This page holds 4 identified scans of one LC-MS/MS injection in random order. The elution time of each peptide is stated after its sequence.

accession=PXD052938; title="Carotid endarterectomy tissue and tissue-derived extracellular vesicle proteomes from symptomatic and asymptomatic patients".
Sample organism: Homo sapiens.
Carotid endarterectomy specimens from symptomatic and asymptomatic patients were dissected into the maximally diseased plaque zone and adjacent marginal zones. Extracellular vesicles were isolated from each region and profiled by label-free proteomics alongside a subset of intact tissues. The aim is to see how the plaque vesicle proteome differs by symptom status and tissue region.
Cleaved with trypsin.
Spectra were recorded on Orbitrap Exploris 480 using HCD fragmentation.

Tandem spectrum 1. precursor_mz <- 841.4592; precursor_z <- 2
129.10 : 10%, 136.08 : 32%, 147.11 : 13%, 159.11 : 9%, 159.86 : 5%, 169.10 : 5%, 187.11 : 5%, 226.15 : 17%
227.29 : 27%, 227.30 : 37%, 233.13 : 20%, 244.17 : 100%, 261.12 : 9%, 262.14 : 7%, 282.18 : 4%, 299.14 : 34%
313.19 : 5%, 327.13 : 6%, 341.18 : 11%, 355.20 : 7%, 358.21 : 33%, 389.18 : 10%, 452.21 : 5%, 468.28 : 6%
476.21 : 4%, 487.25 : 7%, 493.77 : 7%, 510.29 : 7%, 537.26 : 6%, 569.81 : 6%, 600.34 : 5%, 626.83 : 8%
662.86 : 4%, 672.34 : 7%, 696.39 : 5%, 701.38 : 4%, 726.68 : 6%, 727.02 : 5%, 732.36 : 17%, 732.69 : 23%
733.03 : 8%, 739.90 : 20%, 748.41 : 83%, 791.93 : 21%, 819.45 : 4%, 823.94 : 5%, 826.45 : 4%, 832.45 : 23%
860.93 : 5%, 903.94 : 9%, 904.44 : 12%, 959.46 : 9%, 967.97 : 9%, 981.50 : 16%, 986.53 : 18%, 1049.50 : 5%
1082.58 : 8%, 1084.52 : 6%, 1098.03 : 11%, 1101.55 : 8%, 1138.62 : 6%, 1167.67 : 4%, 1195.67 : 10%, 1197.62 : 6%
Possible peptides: {"VSPALLDRETLENPK": "99%"}
Explained peaks: 147.11 = y(1) +K | 244.17 = y(2) +P | 358.21 = y(3) +N | 487.25 = y(4) +E | 600.34 = y(5) +L | 701.38 = y(6) +T | 986.53 = y(8) +RE | 493.77 = y(8)²⁺ | 1101.55 = y(9) +D | 748.41 = y(13)²⁺ | 791.93 = y(14)²⁺ +S | 187.11 = b(2) +VS | 355.20 = b(4) +PA | 468.28 = b(5) +L | 696.39 = b(7) +LD | 1082.58 = b(10) +RET | 1195.67 = b(11) +L | 662.86 = b(12)²⁺ +E | 129.10 = y(1)-H2O | 226.15 = y(2)-H2O | 341.18 = y(3)-NH3 | 1084.52 = y(9)-NH3 | 1197.62 = y(10)-NH3 | 739.90 = y(13)-NH3²⁺ | 169.10 = b(2)-H2O | 159.11 = a(2) | 1167.67 = a(11) | 832.45 = p-H2O²⁺ | 282.18 = internal PAL | 510.29 = internal PALLD
Elution time: 62.4 minutes

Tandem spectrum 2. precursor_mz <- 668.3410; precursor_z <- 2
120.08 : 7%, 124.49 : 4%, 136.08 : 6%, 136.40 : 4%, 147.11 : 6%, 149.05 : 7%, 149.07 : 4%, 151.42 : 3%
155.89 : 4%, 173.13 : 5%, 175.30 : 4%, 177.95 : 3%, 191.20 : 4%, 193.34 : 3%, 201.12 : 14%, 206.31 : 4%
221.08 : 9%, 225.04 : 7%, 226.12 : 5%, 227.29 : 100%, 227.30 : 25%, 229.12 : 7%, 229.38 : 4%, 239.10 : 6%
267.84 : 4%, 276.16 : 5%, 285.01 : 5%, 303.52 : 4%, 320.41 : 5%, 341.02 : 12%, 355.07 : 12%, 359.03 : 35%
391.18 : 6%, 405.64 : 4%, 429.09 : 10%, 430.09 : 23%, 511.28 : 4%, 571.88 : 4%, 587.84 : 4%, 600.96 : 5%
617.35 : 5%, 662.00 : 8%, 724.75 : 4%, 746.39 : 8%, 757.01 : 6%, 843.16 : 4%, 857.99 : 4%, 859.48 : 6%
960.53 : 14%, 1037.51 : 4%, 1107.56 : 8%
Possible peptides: {"VEM(+15.99)TLEILN(+0.98)EK": "99%"}
Explained peaks: 147.11 = y(1) +K | 276.16 = y(2) +E | 391.18 = y(3) +N(+0.98) | 617.35 = y(5) +IL | 746.39 = y(6) +E | 859.48 = y(7) +L | 960.53 = y(8) +T | 1107.56 = y(9) +M(+15.99) | 229.12 = b(2) +VE | 201.12 = a(2)
Elution time: 46.1 minutes

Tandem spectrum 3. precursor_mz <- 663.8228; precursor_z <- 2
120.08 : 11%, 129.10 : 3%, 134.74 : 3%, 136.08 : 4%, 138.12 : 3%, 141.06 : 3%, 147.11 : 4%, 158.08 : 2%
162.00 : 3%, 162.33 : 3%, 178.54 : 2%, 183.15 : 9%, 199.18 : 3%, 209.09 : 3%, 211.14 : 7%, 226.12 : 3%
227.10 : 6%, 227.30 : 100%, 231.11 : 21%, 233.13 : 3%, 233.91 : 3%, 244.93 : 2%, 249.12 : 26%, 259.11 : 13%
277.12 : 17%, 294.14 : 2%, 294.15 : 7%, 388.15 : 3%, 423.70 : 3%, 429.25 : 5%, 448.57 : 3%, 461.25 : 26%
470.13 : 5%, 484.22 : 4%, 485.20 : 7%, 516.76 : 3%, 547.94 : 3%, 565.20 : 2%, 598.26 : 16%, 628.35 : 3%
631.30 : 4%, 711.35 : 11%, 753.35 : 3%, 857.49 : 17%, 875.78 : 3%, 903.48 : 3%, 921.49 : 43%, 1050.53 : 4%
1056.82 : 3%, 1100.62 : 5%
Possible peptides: {"EFEPLLNW(+3.99)M(+15.99)K": "90%"}
Explained peaks: 147.11 = y(1) +K | 294.15 = y(2) +M(+15.99) | 484.22 = y(3) +W(+3.99) | 598.26 = y(4) +N | 711.35 = y(5) +L | 921.49 = y(7) +PL | 461.25 = y(7)²⁺ | 1050.53 = y(8) +E | 277.12 = b(2) +EF | 129.10 = y(1)-H2O | 857.49 = y(7)-CH4SO | 429.25 = y(7)-CH4SO²⁺ | 516.76 = y(8)-H2O²⁺ | 259.11 = b(2)-H2O | 388.15 = b(3)-H2O | 485.20 = b(4)-H2O | 249.12 = a(2) | 183.15 = internal PL-CO | 209.09 = internal EP-H2O | 211.14 = internal PL | 227.10 = internal EP | 628.35 = internal PLLNW(+3.99) | 120.08 = F immonium
Elution time: 60.0 minutes

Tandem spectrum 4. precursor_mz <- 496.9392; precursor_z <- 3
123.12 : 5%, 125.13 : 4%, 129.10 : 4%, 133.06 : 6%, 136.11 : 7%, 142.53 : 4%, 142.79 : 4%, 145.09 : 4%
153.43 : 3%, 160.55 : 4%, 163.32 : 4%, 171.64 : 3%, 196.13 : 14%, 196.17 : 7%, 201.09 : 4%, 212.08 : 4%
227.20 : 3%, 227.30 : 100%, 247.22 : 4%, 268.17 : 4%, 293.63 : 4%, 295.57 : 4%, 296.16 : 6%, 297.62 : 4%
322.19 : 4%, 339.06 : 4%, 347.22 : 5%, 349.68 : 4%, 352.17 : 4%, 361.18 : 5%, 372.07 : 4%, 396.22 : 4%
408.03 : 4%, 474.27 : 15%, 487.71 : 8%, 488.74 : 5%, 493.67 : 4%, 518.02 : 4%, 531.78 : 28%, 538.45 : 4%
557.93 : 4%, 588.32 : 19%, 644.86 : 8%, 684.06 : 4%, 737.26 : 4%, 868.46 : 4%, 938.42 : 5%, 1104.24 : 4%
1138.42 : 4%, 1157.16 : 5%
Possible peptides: {"EAILDIITSRSN(+0.98)R": "90%"}
Explained peaks: 361.18 = y(6)²⁺ | 474.27 = y(8)²⁺ +II | 531.78 = y(9)²⁺ +D | 588.32 = y(10)²⁺ +L | 644.86 = y(11)²⁺ +I | 201.09 = b(2) +EA | 296.16 = b(3)-H2O
Elution time: 64.5 minutes